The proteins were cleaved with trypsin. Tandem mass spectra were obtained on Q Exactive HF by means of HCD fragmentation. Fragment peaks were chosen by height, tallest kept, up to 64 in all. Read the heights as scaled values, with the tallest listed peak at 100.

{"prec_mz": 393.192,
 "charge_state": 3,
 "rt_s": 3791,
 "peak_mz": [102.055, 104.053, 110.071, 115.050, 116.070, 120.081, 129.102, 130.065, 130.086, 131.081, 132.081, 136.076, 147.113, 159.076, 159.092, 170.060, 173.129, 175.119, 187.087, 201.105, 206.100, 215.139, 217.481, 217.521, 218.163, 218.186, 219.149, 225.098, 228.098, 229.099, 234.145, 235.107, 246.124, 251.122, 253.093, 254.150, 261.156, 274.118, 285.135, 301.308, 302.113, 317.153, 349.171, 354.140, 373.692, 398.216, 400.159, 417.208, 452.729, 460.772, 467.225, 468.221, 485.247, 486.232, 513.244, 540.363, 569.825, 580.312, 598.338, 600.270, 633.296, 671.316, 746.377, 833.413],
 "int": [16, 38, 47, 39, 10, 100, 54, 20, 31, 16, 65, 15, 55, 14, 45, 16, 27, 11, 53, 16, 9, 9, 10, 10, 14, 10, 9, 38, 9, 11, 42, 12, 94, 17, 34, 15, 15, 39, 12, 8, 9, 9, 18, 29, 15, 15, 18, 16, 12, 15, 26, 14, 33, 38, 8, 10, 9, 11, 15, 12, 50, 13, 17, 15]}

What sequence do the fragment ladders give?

The precursor, m/z 393.192 with charge state 3+, has neutral mass 1176.554 Da.

y ladder, starting at 19.018 for water plus a proton, read from the C-terminus:
y1 147.113: +128.095 = K
y2 234.145: +87.032 = S
y3 349.171: +115.026 = D
y4 486.232: +137.061 = H
y5 633.296: +147.064 = F
y6 746.377: +113.081 = L/I
y7 833.413: +87.036 = S
Gap between the last y ion and the whole peptide (MH+): 344.15 = unidentified residues

So far the sequence reads {344.15}SLFHDSK, with masses in place of the unread parts. L is written for L/I.

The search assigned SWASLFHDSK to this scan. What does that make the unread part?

The gap of 344.15 is SWA, calculated 344.148.
Calculated mass 1176.556 Da; observed 1176.554 Da.

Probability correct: 0.99
Interpreted peaks: y1 +K at 147.113; y2 +S at 234.145; y3 +D at 349.171; y4 +H at 486.232; y5 +F at 633.296; y5^2 at 317.153; y6 +L at 746.377; y6^2 at 373.692; y7 +S at 833.413; y7^2 at 417.208; y8^2 +A at 452.729; b2 +SW at 274.118; y1-18 at 129.102; y1-17 at 130.086; y4-18 at 468.221; y4-17^2 at 235.107; a2 at 246.124; internal-AS-28 at 131.081; internal-AS at 159.076; internal-HD-28 at 225.098; internal-HD at 253.093; internal-FH at 285.135; internal-LFH at 398.216; internal-FHD at 400.159; internal-SLFH at 485.247; internal-LFHD at 513.244; immonium H at 110.071; immonium F at 120.081; immonium W at 159.092